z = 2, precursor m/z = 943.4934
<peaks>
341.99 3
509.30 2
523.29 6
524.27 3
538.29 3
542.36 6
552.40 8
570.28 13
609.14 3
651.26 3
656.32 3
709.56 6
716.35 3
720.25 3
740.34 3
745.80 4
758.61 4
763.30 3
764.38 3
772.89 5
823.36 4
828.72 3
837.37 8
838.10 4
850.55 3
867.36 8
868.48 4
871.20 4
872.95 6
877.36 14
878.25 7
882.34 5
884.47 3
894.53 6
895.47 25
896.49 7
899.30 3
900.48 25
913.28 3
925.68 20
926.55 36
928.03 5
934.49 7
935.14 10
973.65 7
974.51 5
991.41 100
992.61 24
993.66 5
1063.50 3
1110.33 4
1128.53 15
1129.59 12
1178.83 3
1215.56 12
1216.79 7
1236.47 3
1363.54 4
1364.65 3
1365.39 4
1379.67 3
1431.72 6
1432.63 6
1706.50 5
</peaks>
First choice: VLELSESHPANGEQTIR(+6), 99%
Theoretical neutral mass: 1884.9637 Da; Error: +4.5 ppm; Cleavages seen: 11 of 16; Protein: Platelet-derived growth factor receptor beta (Pdgfrb, P05622); Position in protein: 418-434; Residues whose order the peaks leave open: V1-L2, G12-E13, Q14-R17
Annotated peaks:
m/z 523.29: y4
m/z 709.56: y6
m/z 823.36: y7
m/z 894.53: y8
m/z 991.41: y9
m/z 1128.53: y10
m/z 1215.56: y11
m/z 1431.72: y13
m/z 716.35: y13++
m/z 772.89: y14++
m/z 837.37: y15++
m/z 542.36: b5
m/z 758.61: b7
m/z 895.47: b8
m/z 1063.50: b10
m/z 1363.54: b13
m/z 973.65: y9-H2O
m/z 740.34: b7-H2O
m/z 877.36: b8-H2O
m/z 934.49: precursor-H2O++
m/z 878.25: b8-H2O M+1
m/z 896.49: b8 M+1
m/z 1129.59: y10 M+1
m/z 1364.65: b13 M+1
m/z 1432.63: y13 M+1

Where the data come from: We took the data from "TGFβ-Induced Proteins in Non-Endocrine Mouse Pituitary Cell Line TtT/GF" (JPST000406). Organism: Mus musculus. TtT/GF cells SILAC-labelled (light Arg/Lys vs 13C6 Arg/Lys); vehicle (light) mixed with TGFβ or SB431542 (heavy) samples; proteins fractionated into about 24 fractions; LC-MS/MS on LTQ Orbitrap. Experimental condition: strain: TtT/GF; material: cultured cells; silac mix: vehicle (light) and SB431542 TGFβ receptor I inhibitor (heavy); fraction: fraction 5. Protease: trypsin. Spectrometer: LTQ Orbitrap. Expect fragment mass errors of up to 0.5 m/z.